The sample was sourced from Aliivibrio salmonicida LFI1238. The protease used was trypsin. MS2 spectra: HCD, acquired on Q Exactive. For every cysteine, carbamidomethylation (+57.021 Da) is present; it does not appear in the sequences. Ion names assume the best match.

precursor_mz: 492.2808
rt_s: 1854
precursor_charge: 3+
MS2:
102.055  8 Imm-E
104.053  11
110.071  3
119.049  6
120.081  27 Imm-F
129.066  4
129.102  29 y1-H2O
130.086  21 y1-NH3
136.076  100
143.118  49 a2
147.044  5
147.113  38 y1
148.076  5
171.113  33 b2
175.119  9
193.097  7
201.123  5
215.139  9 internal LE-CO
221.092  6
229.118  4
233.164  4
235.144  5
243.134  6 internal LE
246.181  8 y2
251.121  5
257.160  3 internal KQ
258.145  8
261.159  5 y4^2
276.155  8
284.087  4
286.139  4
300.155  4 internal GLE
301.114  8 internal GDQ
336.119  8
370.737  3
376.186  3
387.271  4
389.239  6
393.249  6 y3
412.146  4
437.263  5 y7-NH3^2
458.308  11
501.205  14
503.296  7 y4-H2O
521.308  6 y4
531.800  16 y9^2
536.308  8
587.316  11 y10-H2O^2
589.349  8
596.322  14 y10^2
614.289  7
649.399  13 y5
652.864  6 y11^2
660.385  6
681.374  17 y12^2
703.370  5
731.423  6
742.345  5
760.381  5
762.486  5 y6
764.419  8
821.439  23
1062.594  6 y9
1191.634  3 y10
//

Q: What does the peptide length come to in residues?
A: Length: 13 residues.

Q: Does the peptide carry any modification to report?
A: The answer is no.

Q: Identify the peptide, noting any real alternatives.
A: LGLEGDQIKQFVK
Confidence: 99%
Probable co-eluting peptide: NRDDLQAAMAIVR, charge 3, m/z 491.59; its peaks: 175.119 [y1]; 387.271 [y3]; 458.308 [y4]; 501.205 [b4]; 589.349 [y5]; 614.289 [b5]; 660.385 [y6]; 731.423 [y7]; 742.345 [b6]